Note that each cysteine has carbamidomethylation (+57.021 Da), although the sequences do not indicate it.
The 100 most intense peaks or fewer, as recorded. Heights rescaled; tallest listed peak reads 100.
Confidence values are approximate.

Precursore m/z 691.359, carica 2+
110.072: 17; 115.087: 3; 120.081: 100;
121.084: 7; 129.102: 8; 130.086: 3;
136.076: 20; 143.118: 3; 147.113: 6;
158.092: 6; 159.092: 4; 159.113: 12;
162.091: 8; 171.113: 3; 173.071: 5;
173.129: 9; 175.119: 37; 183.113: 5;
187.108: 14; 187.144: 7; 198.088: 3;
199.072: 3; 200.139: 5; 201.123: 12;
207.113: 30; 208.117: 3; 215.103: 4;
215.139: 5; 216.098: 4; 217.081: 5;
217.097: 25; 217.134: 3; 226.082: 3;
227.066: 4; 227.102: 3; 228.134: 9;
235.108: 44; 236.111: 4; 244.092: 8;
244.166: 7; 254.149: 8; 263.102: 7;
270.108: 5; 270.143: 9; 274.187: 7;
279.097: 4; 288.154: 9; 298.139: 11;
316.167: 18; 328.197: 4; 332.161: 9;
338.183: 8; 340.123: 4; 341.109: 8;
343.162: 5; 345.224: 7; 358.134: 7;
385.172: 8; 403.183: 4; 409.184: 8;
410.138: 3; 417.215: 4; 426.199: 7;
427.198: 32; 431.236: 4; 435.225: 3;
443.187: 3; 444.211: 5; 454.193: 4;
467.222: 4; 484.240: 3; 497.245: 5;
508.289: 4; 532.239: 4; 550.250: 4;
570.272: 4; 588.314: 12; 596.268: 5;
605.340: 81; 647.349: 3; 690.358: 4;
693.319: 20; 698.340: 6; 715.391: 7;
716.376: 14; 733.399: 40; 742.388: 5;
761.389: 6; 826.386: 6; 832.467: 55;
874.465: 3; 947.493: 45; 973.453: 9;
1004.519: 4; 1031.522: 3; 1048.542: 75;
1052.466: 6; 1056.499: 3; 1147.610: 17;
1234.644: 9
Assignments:
  175.12 y1 +R
  274.19 y2 +V
  345.22 y3 +A
  508.29 y4 +Y
  605.34 y5 +P
  733.40 y6 +Q
  832.47 y7 +V
  947.49 y8 +D
  1048.54 y9 +T
  1147.61 y10 +V
  1234.64 y11 +S
  235.11 b2 +FS
  435.23 b4 +VT
  550.25 b5 +D
  158.09 y1-NH3
  328.20 y3-NH3
  588.31 y5-NH3
  716.38 y6-NH3
  1031.52 y9-NH3
  217.10 b2-H2O
  316.17 b3-H2O
  417.22 b4-H2O
  532.24 b5-H2O
  207.11 a2
  143.12 int. AV-CO
  159.11 int. SV-CO
  171.11 int. AV
  173.13 int. VT-CO
  183.11 int. VT-H2O
  187.11 int. SV
  199.07 int. TD-H2O
  200.14 int. VQ-CO
  201.12 int. VT
  215.10 int. DV
  217.08 int. TD
  228.13 int. VQ
  270.14 int. SVT-H2O
  288.15 int. SVT
  332.16 int. PYA
  343.16 int. DVQ
  403.18 int. SVTD
  444.21 int. TDVQ
  120.08 F immonium
  136.08 Y immonium
  121.08 F immonium+i
  208.12 a2+i
  236.11 b2+i
Match: FSVTDVQPYAVR
Est. probability: 99%
Matched intensity: 71%
Cleavages seen: 11 of 11
Precursor neutral mass: 1380.703 Da
Specificity: one end was not made by the enzyme
Order not fixed by the main ion series: none

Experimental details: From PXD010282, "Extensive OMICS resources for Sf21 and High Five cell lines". Organisms in this study: Spodoptera frugiperda and Trichoplusia ni. Recorded for this sample: strain: Sf21; material: cells; extract: tryptic peptides, high pH reversed-phase prefractionated; method: MaxQuant Andromeda peak list, HCD FTMS. Digestion protease: trypsin. These are deconvoluted peaks, so an ion of higher charge, the precursor included, can appear at its 1+ m/z.